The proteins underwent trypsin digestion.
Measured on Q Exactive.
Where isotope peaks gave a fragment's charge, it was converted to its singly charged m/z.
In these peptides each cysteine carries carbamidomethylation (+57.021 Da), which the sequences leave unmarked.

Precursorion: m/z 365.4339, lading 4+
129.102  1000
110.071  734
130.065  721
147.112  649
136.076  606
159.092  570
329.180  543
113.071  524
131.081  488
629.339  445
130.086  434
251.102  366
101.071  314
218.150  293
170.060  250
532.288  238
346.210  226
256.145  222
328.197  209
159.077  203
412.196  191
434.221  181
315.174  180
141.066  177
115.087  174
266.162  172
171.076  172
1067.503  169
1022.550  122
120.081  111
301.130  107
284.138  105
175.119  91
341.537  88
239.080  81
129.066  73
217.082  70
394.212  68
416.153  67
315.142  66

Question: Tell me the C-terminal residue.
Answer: Lysine (K).

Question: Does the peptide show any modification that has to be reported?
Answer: No, none to report.

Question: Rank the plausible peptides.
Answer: GTDYHKQPWQAK
Match confidence: 0.99

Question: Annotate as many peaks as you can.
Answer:
- imm Q, 101.071
- imm H, 110.071
- y1-H2O+, 129.102
- y1-NH3+, 130.086
- a2+, 131.081
- imm Y, 136.076
- b2-H2O+, 141.066
- y1+, 147.112
- b2+, 159.077
- imm W, 159.092
- internal-TD, 217.082
- y2+, 218.150
- internal-PW-CO, 256.145
- internal-HK, 266.162
- internal-PW, 284.138
- internal-YH, 301.130
- y5++, 315.174
- y3-H2O+, 328.197
- y3-NH3+, 329.180
- y3+, 346.210
- internal-QPW, 412.196
- internal-DYH, 416.153
- y10+++, 434.221
- y4+, 532.288
- y5+, 629.339
- y8+, 1022.550

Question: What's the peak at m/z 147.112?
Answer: The signal at m/z 147.112 corresponds to y1+, namely the last residue (K), charge 1+.